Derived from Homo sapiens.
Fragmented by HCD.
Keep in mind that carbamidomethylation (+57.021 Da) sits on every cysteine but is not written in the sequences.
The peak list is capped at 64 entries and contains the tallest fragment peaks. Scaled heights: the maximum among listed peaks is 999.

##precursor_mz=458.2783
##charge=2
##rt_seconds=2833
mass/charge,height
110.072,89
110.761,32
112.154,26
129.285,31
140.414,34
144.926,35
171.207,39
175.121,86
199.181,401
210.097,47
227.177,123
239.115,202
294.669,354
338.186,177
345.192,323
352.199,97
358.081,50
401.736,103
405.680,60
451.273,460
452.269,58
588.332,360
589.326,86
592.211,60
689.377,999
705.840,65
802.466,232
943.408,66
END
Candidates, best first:
1) ILTHLYR (almost certain, 99%)
Modified residues: none | Chemical formula: C43H70N12O10 | Cleavages seen: 6 of 6 | Source protein: N-acetyl-D-glucosamine kinase (NAGK, Q9UJ70) | Position in protein: 200-206 | Residues the ladder does not order: none
Assigned peaks: 110.072 [Imm-H]; 175.121 [y1]; 199.181 [a2]; 227.177 [b2]; 239.115 [internal TH]; 294.669 [y4^2+]; 338.186 [y2]; 345.192 [y5^2+]; 352.199 [internal LTH]; 401.736 [y6^2+]; 451.273 [y3]; 588.332 [y4]; 689.377 [y5]; 802.466 [y6]